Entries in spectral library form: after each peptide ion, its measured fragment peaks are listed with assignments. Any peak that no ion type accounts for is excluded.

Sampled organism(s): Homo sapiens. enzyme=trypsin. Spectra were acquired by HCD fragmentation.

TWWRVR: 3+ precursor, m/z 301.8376
m/z 112.088 (2) = imm. R-NH3, m/z 158.095 (2) = y1-NH3, m/z 159.092 (24) = imm. W, m/z 175.120 (17) = y1, m/z 215.649 (4) = y3++,
m/z 257.163 (2) = y2-NH3, m/z 260.141 (15) = a2, m/z 274.188 (9) = y2, m/z 288.135 (3) = b2, m/z 300.175 (5) = y4-NH3++,
m/z 308.689 (100) = y4++, m/z 343.189 (4) = int. WR, m/z 393.216 (8) = y5-NH3++, m/z 401.729 (91) = y5++, m/z 413.263 (11) = y3-NH3,
m/z 430.290 (3) = y3, m/z 442.259 (1) = int. WRV, m/z 529.269 (3) = int. WWR, m/z 599.344 (12) = y4-NH3, m/z 616.368 (4) = y4,
m/z 628.339 (2) = int. WWRV
Probability correct: 99%

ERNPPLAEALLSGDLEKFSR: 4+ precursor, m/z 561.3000
m/z 102.055 (58) = a1, m/z 120.081 (100) = imm. F, m/z 157.134 (41) = int. LA-CO, m/z 173.093 (25) = int. AE-CO, m/z 173.128 (20) = int. LS-CO,
m/z 175.119 (78) = y1, m/z 185.129 (26) = int. LA, m/z 201.087 (64) = int. AE, m/z 201.124 (28) = int. LS, m/z 260.086 (28) = int. SGD,
m/z 262.152 (13) = y2, m/z 272.125 (24) = int. AEA, m/z 297.653 (15) = b5++, m/z 314.171 (12) = int. LAE, m/z 382.184 (17) = b3-H2O,
m/z 390.219 (15) = y6++, m/z 400.193 (95) = b3, m/z 409.218 (33) = y3, m/z 454.238 (19) = b8++, m/z 476.246 (29) = y8++,
m/z 497.247 (14) = b4, m/z 519.765 (93) = y9++, m/z 537.314 (50) = y4, m/z 576.306 (48) = y10++, m/z 666.355 (41) = y5,
m/z 668.363 (16) = y12++, m/z 679.388 (30) = a6, m/z 707.382 (48) = b6, m/z 750.420 (16) = a7, m/z 778.421 (50) = b7,
m/z 779.434 (55) = y6, m/z 879.465 (14) = a8, m/z 907.463 (32) = b8, m/z 951.491 (40) = y8, m/z 978.495 (32) = b9,
m/z 1038.521 (85) = y9, m/z 1151.607 (21) = y10
Probability correct: 99%